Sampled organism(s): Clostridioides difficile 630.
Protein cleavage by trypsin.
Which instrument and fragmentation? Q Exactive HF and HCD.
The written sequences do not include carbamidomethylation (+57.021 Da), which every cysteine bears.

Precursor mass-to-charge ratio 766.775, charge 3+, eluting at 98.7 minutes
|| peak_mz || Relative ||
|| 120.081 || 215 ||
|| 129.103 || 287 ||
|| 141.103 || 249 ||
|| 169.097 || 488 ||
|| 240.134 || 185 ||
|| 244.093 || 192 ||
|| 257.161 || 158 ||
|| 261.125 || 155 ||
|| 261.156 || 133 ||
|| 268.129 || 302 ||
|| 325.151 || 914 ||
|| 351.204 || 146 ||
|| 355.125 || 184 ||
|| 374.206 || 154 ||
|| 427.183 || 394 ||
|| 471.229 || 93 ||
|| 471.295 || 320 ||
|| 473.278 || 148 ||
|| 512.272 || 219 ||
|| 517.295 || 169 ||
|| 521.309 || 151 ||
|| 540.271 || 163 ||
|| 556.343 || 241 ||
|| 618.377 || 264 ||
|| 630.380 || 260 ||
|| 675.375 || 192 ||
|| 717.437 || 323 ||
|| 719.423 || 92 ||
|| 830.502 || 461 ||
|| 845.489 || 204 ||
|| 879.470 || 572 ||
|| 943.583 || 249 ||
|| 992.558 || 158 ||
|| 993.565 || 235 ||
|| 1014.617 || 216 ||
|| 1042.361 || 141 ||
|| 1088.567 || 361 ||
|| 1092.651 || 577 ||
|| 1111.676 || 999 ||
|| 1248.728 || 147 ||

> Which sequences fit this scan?
KASAIFVQQDVPAISIIQELK (prob. 99%)

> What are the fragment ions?
y10	1111.68
y7	830.50
b10	1088.57
b7	717.44
b5	471.30
y1-H2O	129.10
y5	630.38
y8	943.58
y10^2+	556.34
y9	1014.62
immonium F	120.08
b8	845.49
y4	517.30

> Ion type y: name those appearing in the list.
y4, y5, y7, y8, y9 and y10.